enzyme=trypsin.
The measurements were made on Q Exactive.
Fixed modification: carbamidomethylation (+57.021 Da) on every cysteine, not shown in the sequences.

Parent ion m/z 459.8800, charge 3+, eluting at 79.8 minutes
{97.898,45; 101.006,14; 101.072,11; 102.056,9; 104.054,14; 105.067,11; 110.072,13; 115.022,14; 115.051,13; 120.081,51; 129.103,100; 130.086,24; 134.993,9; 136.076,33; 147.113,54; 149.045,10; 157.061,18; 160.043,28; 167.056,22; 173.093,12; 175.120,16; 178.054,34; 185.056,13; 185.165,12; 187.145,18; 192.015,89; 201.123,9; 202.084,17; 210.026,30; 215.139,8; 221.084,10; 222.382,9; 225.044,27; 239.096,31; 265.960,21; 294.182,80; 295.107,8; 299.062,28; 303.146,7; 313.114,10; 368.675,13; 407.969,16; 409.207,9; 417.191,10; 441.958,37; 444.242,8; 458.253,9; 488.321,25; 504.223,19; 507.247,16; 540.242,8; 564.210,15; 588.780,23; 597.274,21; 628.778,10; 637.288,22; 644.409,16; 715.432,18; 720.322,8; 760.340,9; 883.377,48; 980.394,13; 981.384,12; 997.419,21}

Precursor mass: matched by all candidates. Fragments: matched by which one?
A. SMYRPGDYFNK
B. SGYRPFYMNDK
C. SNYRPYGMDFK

Which one? C, SNYRPYGMDFK.

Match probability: 0.99
Assigned peaks: y1 +K = 147.113; y2 +F = 294.182; y3 +D = 409.207; y4 +M = 540.242; y5 +G = 597.274; y6 +Y = 760.340; y8^2+ +RP = 507.247; y9^2+ +Y = 588.780; b2 +SN = 202.084; y1-H2O = 129.103; y1-NH3 = 130.086; y10-NH3^2+ = 637.288; b2-NH3 = 185.056; b4-NH3 = 504.223; int. PYGMD = 564.210; immonium M = 104.054; immonium F = 120.081; immonium Y = 136.076